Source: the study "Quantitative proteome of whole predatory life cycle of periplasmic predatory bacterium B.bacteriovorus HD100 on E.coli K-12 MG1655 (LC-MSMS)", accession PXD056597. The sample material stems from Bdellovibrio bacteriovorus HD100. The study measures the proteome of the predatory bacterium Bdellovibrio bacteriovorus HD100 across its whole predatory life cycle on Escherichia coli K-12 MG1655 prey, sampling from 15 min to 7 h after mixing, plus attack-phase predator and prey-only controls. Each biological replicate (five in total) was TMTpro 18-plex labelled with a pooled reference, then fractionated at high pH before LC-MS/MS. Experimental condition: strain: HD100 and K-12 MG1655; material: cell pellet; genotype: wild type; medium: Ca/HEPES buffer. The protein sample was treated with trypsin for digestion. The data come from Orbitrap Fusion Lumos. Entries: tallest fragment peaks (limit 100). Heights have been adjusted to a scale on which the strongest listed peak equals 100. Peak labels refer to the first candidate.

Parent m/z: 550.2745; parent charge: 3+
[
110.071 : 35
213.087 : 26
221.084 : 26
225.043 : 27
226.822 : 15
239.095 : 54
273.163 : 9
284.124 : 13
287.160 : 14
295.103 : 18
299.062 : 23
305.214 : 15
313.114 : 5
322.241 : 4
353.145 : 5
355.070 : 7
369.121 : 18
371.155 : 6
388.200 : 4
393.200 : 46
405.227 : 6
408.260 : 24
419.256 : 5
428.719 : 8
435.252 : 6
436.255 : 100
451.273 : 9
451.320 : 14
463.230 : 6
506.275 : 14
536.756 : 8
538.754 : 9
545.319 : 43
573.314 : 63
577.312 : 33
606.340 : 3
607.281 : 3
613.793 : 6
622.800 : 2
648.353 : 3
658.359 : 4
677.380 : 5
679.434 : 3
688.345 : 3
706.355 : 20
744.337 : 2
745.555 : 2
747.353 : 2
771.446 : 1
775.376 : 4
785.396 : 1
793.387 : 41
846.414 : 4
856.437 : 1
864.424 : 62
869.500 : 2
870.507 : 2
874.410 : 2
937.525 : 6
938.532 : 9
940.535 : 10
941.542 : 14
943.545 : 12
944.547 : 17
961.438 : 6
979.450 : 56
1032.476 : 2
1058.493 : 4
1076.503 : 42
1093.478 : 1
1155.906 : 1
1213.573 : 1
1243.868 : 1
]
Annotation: b1 = 436.255 | b2 = 573.314 | y8 = 864.424 | y9 = 979.450 | b4++ = 393.200 | a2 = 545.319 | y10 = 1076.503 | y7 = 793.387 | immonium H = 110.071 | y5 = 577.312 | internal PD = 213.087 | a1 = 408.260 | y6 = 706.355 | whole tag = 305.214 | y4 = 506.275 | b2++ = 287.160 | internal PDA = 284.124 | y10++ = 538.754 | b5++ = 428.719 | b7++ = 536.756 | b6-H2O++ = 463.230 | b9-H2O++ = 613.793 | y3 = 405.227 | y9-H2O = 961.438 | internal PDAS = 371.155 | y10-H2O = 1058.493 | y3-NH3 = 388.200 | y8-H2O = 846.414 | y7-H2O = 775.376 | y6-H2O = 688.345 | y11++ = 607.281 | b9++ = 622.800 | b5 = 856.437 | b4 = 785.396 | y11 = 1213.573
ID: [+304.2071]-MHPDASEATMVR (prob. 99%)
Modifications: a TMTpro tag on the N-terminus
Molecular formula: C62[13C]7H114N18[15N]2O22S2
Calculated mass: 1647.8034 Da
Precursor error: -1.0 ppm
Intensity explained: 68%
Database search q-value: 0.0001
Stretches of unproven order: M10-R12